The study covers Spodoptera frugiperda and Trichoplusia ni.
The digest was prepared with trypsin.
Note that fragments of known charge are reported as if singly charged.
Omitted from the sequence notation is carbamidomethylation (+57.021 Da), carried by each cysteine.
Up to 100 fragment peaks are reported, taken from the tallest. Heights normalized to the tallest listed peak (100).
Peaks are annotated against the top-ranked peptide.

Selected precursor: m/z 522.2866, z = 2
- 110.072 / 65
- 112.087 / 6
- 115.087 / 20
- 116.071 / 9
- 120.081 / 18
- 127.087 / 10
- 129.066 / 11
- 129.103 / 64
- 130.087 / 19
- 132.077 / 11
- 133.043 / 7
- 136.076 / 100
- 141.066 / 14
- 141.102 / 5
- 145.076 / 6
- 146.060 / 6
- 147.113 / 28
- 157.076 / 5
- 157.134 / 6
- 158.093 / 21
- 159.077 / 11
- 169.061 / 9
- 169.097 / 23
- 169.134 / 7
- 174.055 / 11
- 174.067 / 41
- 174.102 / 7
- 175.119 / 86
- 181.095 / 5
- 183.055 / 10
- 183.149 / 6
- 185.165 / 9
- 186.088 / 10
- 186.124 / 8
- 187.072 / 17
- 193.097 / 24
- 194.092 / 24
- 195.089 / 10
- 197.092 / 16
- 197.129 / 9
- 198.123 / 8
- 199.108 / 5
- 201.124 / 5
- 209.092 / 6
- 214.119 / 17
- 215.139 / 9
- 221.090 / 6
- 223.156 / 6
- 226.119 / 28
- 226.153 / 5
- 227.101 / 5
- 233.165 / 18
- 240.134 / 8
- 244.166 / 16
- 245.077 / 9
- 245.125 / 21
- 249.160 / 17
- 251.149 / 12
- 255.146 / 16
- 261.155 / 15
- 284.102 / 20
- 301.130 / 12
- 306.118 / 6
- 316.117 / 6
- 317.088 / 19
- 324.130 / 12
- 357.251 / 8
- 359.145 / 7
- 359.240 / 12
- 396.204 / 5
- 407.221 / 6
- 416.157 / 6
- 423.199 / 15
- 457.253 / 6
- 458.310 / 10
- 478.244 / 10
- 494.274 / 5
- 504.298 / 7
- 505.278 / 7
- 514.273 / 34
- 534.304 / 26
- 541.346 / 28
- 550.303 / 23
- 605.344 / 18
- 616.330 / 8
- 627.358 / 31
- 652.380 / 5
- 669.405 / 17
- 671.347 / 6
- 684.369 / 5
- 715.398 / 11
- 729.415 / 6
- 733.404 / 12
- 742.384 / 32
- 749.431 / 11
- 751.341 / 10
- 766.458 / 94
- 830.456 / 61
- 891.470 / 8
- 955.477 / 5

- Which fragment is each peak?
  {"175.119": "y(1)", "359.240": "y(3)", "458.310": "y(4)", "605.344": "y(5)", "733.404": "y(6)", "830.456": "y(7)", "214.119": "b(2)", "158.093": "y(1)-NH3", "541.346": "y(5)-CH4SO", "669.405": "y(6)-CH4SO", "766.458": "y(7)-CH4SO", "407.221": "y(7)-NH3 2+", "197.092": "b(2)-NH3", "186.124": "a(2)", "112.087": "immonium R-NH3"}

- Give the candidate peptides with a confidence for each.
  {"VNPQM[Oxidation]VALR": 0.99}